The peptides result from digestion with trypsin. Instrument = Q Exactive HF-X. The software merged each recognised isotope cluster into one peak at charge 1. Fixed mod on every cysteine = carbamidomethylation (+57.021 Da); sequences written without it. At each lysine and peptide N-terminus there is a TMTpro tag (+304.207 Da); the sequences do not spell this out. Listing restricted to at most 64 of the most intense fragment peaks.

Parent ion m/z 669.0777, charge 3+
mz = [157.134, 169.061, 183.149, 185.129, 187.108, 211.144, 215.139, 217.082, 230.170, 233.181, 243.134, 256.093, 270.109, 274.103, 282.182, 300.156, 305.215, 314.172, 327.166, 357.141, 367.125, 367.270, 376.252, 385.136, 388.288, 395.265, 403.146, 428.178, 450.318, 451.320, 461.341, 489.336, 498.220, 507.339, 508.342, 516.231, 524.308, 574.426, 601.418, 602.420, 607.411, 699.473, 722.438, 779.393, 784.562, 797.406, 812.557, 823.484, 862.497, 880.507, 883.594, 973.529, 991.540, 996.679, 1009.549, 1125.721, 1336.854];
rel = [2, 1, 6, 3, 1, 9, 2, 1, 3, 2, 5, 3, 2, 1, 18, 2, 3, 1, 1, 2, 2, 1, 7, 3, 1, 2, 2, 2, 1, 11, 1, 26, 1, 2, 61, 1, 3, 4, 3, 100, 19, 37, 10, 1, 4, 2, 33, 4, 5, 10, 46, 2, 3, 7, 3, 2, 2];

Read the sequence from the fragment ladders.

The precursor, m/z 669.0777 with charge state 3+, has neutral mass 2004.211 Da.

We read the y series from the C-terminus, starting from water plus a proton (19.018):
y1 451.320: +432.302 = K(+304.21)
y2 508.342: +57.022 = G
y3 607.411: +99.069 = V
y4 722.438: +115.027 = D
y5 823.484: +101.046 = T
y6 880.507: +57.023 = G
y7 1009.549: +129.042 = E
What remains between the final y ion and the whole peptide (MH+)? 995.67 = an unresolved gap

The b series is read from the N-terminus and starts from a proton (1.007):
b1 376.252: +375.245 = A with the terminal +304.21
b2 489.336: +113.084 = L/I
b3 602.420: +113.084 = L/I
b4 699.473: +97.053 = P
b5 812.557: +113.084 = L/I
b6 883.594: +71.037 = A
b7 996.679: +113.085 = L/I
b8 1125.721: +129.042 = E

The peptide ALIPLALEGTDVGK is the match, with a theoretical mass of 2004.212 Da. The masses do not tell L from I, so that choice is not read from the ladders.

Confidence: 0.99
Matched peaks:
451.320,y1
508.342,y2
607.411,y3
722.438,y4
823.484,y5
880.507,y6
1009.549,y7
376.252,b1
489.336,b2
602.420,b3
699.473,b4
812.557,b5
883.594,b6
996.679,b7
1125.721,b8
862.497,y6-H2O
991.540,y7-H2O
461.341,a2
574.426,a3
784.562,a5
157.134,int(LA-CO)
183.149,int(IP-CO)
185.129,int(LA)
211.144,int(IP)
215.139,int(LE-CO)
217.082,int(TD)
243.134,int(LE)
256.093,int(GTD-H2O)
274.103,int(GTD)
282.182,int(PLA)
300.156,int(LEG)
314.172,int(ALE)
395.265,int(IPLA)
403.146,int(EGTD)
524.308,int(PLALE)
305.215,intact tag